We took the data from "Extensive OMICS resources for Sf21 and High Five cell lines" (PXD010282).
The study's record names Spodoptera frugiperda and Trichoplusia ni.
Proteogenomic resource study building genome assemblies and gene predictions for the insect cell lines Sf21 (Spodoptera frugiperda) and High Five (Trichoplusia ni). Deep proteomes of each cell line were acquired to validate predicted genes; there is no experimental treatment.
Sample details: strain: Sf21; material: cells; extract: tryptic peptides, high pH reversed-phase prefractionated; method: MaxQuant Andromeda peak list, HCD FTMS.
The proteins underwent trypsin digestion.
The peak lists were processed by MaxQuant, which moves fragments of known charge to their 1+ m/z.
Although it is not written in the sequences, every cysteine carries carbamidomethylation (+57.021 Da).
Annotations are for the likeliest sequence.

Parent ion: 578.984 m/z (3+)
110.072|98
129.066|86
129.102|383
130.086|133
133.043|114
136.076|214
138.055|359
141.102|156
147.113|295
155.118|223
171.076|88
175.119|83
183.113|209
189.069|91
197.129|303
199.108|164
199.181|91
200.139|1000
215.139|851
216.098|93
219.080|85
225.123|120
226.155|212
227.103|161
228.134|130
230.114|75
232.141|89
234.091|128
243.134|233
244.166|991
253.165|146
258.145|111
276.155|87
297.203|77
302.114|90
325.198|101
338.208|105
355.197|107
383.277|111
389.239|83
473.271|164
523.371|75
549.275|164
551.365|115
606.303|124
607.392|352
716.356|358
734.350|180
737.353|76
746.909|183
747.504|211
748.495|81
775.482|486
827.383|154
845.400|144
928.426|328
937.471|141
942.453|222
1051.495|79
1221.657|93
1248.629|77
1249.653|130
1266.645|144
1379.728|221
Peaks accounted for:
y2: 244.166
a2: 215.139
b7-H2O: 775.482
y1-H2O: 129.102
y7: 716.356
b5-H2O: 607.392
y1: 147.113
b2: 243.134
y9: 942.453
y13: 1379.728
y2-H2O: 226.155
y14^2+: 746.909
y4: 473.271
int PE-CO: 199.108
int PE: 227.103
y8-H2O: 827.383
y12: 1266.645
y8: 845.400
y1-NH3: 130.086
y4-H2O^2+: 228.134
b2-H2O: 225.123
int LIR: 383.277
y3-NH3: 355.197
b3-H2O: 338.208
int RPA: 325.198
y12-H2O: 1248.629
int TQ: 230.114
Ranking:
1. ELLIRPAPEGGETQPK, very high, 99%
Modifications: none
Explained intensity: 53%
Bond coverage: 9 of 15
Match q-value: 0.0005
Observed mass: 1733.930 Da